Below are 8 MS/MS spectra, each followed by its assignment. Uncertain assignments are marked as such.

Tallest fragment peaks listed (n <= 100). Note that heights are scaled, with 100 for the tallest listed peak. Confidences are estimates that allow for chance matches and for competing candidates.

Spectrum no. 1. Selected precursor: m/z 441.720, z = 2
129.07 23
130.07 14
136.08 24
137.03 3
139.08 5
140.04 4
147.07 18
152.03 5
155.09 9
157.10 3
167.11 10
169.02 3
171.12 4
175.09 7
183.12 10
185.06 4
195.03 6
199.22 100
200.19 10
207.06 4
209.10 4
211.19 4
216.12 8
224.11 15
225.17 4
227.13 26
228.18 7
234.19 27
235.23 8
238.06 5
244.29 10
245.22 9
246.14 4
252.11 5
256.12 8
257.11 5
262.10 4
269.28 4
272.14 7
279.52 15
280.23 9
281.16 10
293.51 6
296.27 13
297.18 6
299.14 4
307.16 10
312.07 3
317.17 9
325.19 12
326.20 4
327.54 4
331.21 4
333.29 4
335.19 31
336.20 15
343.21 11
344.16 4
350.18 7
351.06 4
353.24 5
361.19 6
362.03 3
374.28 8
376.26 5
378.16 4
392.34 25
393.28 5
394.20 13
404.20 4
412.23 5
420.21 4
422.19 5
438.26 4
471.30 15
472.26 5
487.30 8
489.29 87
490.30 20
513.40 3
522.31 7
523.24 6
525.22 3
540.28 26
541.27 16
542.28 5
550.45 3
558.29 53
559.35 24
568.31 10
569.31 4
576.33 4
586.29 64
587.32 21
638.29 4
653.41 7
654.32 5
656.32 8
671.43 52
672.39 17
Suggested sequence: LLS(ph)PGTSK
Estimated confidence: very strong, 99%
Competing matches: none in contention
PTMs: phosphorylation on S3; Elemental formula: C35H64N9O15P; Calculated mass: 881.4259 Da
Fragment matches:
129.07 → y1-H2O
147.07 → y1
199.22 → a2
216.12 → y2-H2O
227.13 → b2
234.19 → y2
296.27 → b3-H3PO4
317.17 → y3-H2O
335.19 → y3
392.34 → y4
393.28 → b4-H3PO4
394.20 → b3
471.30 → y5-H2O
489.29 → y5
490.30 → y5 iso1
558.29 → y6-H3PO4
559.35 → y6-H3PO4 iso1
656.32 → y6
671.43 → y7-H3PO4
672.39 → y7-H3PO4 iso1

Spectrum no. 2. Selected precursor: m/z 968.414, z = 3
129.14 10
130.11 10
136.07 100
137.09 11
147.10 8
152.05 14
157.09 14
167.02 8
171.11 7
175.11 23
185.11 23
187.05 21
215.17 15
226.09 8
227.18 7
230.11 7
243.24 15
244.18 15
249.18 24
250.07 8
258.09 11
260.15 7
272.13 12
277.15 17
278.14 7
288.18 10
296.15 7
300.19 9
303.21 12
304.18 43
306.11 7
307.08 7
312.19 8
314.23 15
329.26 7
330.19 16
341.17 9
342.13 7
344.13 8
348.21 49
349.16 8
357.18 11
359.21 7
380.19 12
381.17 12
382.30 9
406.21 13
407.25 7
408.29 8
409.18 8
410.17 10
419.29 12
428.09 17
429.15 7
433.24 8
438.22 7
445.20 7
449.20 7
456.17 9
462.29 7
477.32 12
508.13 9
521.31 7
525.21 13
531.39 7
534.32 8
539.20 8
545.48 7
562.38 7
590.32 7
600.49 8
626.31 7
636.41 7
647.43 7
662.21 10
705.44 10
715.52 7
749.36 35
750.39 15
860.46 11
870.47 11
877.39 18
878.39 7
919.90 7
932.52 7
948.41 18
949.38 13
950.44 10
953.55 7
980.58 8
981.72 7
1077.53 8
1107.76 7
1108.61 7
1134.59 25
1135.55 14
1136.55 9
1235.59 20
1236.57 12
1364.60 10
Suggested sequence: unassigned

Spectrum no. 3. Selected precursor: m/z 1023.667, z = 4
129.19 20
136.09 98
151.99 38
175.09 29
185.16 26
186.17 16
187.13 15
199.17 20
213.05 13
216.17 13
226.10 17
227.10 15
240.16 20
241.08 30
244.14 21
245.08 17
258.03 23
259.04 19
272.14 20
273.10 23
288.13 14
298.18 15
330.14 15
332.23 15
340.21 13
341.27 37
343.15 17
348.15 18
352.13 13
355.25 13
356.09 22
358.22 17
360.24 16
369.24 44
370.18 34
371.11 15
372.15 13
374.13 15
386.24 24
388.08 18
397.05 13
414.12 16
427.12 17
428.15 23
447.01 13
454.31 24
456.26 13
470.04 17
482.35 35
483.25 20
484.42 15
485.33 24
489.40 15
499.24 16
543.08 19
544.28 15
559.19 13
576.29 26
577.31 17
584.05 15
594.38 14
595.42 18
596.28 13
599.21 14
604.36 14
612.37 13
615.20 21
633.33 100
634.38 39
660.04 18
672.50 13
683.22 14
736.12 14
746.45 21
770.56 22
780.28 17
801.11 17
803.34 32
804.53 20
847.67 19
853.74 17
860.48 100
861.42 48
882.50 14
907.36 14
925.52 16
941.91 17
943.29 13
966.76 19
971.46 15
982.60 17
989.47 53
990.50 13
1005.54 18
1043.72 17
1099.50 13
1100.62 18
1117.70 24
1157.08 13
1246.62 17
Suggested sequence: no confident match

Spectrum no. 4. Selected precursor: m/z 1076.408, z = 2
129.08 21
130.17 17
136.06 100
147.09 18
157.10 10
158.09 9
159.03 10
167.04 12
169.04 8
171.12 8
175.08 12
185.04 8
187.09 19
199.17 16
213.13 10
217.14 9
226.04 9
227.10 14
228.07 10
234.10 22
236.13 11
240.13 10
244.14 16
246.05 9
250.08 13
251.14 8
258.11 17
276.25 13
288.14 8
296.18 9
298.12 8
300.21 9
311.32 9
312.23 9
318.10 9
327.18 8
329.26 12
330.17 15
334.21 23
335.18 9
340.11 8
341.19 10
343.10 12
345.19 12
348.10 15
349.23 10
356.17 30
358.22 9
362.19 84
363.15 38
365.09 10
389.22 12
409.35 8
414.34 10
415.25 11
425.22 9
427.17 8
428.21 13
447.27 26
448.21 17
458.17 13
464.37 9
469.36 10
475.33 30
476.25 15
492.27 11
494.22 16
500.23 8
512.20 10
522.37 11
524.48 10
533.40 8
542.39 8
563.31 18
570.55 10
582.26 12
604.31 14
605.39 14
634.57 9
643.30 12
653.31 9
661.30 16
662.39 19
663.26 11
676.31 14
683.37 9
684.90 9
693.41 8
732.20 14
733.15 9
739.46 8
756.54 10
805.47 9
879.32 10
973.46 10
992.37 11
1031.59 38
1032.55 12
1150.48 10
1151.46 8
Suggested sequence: GES(ph)SASS(ph)PEEPEEIACLEK
Estimated confidence: very weak, 35%
Competing matches: GESSAS(ph)S(ph)PEEPEEIACLEK (very weak, 20%); GESS(ph)ASS(ph)PEEPEEIACLEK (very weak, 20%); GES(ph)SAS(ph)SPEEPEEIACLEK (very weak, 15%)
The site of the modification is ambiguous.
Fragment matches, assuming the first:
129.08 → y1-H2O
147.09 → y1
159.03 → a2
169.04 → b2-H2O
187.09 → b2
276.25 → y2
343.10 → b4-H3PO4
389.22 → y3
475.33 → y4-NH3
492.27 → y4
494.22 → b5-H2O
512.20 → b5
563.31 → y5
676.31 → y6
805.47 → y7
992.37 → b9
1031.59 → y9
1032.55 → y9 iso1

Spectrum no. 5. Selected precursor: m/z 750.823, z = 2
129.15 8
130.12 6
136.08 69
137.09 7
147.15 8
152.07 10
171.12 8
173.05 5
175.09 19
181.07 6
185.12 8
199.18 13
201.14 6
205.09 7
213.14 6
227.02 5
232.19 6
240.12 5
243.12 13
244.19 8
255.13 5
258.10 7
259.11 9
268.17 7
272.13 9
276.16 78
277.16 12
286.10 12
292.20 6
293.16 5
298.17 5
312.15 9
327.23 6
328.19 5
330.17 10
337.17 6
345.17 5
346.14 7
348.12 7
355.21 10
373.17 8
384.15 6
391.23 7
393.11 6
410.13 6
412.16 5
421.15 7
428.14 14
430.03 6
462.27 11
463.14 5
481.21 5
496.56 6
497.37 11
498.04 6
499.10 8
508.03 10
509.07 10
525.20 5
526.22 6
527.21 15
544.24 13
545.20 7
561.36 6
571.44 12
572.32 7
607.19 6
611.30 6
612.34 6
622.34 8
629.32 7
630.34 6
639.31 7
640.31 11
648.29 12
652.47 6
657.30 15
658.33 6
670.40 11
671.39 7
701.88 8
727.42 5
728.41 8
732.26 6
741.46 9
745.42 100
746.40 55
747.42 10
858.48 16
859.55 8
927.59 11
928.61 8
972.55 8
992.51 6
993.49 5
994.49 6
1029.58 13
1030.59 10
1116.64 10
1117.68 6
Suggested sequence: no peptide assigned

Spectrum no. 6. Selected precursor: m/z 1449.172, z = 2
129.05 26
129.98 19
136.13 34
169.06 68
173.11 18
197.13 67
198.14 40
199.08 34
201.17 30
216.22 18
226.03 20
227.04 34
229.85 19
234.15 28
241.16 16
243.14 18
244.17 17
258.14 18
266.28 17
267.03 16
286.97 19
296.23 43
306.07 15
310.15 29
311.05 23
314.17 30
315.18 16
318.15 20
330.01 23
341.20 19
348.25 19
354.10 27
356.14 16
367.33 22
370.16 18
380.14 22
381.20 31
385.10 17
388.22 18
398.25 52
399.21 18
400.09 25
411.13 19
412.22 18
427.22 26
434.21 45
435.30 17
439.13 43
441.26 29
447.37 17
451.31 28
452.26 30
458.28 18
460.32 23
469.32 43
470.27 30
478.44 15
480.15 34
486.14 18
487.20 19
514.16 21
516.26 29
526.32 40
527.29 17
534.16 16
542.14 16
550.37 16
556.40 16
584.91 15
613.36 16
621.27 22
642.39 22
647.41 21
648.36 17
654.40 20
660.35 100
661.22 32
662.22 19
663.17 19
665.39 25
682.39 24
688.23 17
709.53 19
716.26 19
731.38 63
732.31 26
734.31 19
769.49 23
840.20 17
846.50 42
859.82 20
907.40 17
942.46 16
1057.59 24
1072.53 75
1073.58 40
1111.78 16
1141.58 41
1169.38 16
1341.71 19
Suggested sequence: no confident match

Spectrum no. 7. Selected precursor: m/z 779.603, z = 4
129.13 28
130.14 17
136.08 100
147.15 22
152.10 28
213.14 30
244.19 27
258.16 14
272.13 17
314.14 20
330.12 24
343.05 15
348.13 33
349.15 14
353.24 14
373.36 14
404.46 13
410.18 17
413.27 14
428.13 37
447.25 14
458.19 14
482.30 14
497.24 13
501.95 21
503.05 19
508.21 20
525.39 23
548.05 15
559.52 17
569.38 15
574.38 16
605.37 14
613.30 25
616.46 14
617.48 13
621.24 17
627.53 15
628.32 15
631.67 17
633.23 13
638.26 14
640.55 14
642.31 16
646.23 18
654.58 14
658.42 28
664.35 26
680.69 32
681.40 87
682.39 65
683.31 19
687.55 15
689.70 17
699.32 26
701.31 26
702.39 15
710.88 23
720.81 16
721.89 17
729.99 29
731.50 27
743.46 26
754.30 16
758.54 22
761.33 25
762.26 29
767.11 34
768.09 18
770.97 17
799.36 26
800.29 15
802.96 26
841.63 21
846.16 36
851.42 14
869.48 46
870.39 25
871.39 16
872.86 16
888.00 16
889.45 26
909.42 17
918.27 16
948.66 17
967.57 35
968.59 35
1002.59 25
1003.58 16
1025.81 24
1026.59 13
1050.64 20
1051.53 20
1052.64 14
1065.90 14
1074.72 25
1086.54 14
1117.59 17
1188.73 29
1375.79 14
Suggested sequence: KLSSSES(ph)PAPDTGSSAASGEADTSRPGTQQK at M+1
Estimated confidence: weak, 40%
Competing matches: KLS(ph)SSESPAPDTGSSAASGEADTSRPGTQQK at M+1 (very weak, 20%); KLSS(ph)SESPAPDTGSSAASGEADTSRPGTQQK at M+1 (very weak, 20%); KLSSS(ph)ESPAPDTGSSAASGEADTSRPGTQQK at M+1 (very weak, 15%)
The site of the modification is ambiguous.
Fragment matches, assuming the first:
147.15 → y1
658.42 → y6
767.11 → y15^2
799.36 → b7
800.29 → b7 iso1
846.16 → y17^2
869.48 → b9-H3PO4
870.39 → b9-H3PO4 iso1
889.45 → y18^2
918.27 → y19^2
967.57 → b9
1002.59 → y9
1003.58 → y9 iso1
1074.72 → y22^2
1117.59 → y10
1188.73 → y11

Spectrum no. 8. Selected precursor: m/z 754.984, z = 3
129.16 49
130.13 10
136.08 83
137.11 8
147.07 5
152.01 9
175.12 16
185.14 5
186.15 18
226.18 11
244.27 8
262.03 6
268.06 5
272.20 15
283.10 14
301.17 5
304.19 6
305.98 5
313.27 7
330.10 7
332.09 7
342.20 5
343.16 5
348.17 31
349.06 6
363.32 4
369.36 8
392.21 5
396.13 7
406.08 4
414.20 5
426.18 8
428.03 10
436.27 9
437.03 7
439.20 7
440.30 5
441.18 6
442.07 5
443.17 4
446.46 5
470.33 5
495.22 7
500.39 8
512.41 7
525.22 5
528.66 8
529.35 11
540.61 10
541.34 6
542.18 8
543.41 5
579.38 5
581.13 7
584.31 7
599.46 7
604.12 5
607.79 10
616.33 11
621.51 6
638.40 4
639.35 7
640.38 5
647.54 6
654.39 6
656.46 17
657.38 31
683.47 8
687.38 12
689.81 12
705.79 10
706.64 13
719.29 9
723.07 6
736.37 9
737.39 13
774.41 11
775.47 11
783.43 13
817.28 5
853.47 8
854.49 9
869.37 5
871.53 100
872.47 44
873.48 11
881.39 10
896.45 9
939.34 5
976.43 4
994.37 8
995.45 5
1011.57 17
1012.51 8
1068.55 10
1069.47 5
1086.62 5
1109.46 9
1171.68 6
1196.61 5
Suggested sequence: SRS(ph)GS(ph)SQELDGKPSASPQER
Estimated confidence: weak, 45%
Competing matches: S(ph)RSGS(ph)SQELDGKPSASPQER (very weak, 20%); S(ph)RS(ph)GSSQELDGKPSASPQER (very weak, 15%); SRS(ph)GSS(ph)QELDGKPSASPQER (very weak, 10%)
The site of the modification is ambiguous.
Fragment matches, assuming the first:
175.12 → y1
226.18 → b2-H2O
244.27 → b2
304.19 → y2
414.20 → y3-H2O
436.27 → y8^2
441.18 → b8-H3PO4^2
528.66 → y10^2
529.35 → y4
616.33 → y5
687.38 → y6
736.37 → b13-H2O^2
774.41 → y7
775.47 → b15-H3PO4^2
853.47 → y8-H2O
854.49 → y8-NH3
871.53 → y8
872.47 → y8 iso1
881.39 → b8-H3PO4
994.37 → b9-H3PO4
995.45 → b9-H3PO4 iso1
1109.46 → b10-H3PO4
1171.68 → y11

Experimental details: Organism of origin: Mus musculus. Data were collected on Orbitrap Fusion Lumos. Fragment tolerance: 0.5 m/z.